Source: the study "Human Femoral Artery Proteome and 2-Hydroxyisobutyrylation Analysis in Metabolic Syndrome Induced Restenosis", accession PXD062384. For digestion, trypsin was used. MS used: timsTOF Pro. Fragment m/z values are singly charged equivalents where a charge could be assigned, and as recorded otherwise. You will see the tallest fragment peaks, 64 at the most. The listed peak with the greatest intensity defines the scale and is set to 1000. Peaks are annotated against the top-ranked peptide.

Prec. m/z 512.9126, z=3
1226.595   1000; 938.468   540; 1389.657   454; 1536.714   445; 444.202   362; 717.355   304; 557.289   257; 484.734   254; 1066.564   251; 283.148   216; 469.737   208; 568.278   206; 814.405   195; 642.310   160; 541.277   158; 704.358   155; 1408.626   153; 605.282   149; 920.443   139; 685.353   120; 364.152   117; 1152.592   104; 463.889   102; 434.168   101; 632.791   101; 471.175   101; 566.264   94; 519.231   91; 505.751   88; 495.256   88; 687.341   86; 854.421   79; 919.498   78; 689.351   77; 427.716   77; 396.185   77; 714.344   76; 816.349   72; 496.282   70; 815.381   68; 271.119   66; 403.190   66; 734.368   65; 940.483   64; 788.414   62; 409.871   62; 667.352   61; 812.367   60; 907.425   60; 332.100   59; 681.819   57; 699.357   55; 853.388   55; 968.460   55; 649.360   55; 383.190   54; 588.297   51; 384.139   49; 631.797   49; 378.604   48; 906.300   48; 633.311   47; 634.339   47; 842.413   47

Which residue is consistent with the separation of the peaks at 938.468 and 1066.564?
The gap is 128.096, which matches lysine (K), residue mass 128.095.

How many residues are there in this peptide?
11 residues.

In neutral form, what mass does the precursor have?
1535.716 Da = 3 × (m/z − 1.00728).

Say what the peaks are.
- 444.202: y3 +HC[Carbamidomethyl]K
- 557.289: y4 +I
- 704.358: y5 +F
- 938.468: y7 +PH
- 469.737: y7^2+
- 1066.564: y8 +K
- 1226.595: y9 +C[Carbamidomethyl]
- 1389.657: y10 +Y
- 463.889: y10^3+
- 471.175: b3 +FYC[Carbamidomethyl]
- 605.282: y9-17^2+
- 816.349: b6-17
- 283.148: a2

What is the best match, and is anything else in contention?
FYC[Carbamidomethyl]KPHFIHC[Carbamidomethyl]K
Posterior probability: 0.99